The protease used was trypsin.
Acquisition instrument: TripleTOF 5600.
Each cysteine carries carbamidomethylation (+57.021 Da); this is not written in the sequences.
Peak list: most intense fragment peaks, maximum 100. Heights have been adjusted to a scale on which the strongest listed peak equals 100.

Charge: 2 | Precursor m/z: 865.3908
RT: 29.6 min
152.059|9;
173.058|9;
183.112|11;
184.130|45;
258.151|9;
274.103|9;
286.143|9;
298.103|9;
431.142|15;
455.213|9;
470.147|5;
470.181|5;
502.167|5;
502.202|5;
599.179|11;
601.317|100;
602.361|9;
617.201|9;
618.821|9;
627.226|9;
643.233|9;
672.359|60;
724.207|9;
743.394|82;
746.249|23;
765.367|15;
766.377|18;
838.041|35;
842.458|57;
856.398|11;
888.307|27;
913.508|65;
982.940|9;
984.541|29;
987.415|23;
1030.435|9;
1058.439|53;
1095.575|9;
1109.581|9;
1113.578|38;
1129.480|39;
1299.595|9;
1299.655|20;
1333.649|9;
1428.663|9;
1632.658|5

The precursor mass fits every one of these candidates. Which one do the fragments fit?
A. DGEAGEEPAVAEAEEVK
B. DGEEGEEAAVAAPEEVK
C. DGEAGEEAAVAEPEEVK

DGEEGEEAAVAAPEEVK, listed as B.

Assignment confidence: confident
Fragment ions: 173.058 (b2) | 274.103 (a3) | 431.142 (b4) | 455.213 (internal-PEEV) | 470.147 (b5-H2O) | 601.317 (y5) | 617.201 (b6) | 672.359 (y6) | 743.394 (y7) | 746.249 (b7) | 842.458 (y8) | 856.398 (parent-H2O 2+) | 888.307 (b9) | 913.508 (y9) | 984.541 (y10) | 1030.435 (a11) | 1058.439 (b11) | 1095.575 (y11-H2O) | 1113.578 (y11) | 1129.480 (b12) | 1299.655 (y13) | 1428.663 (y14)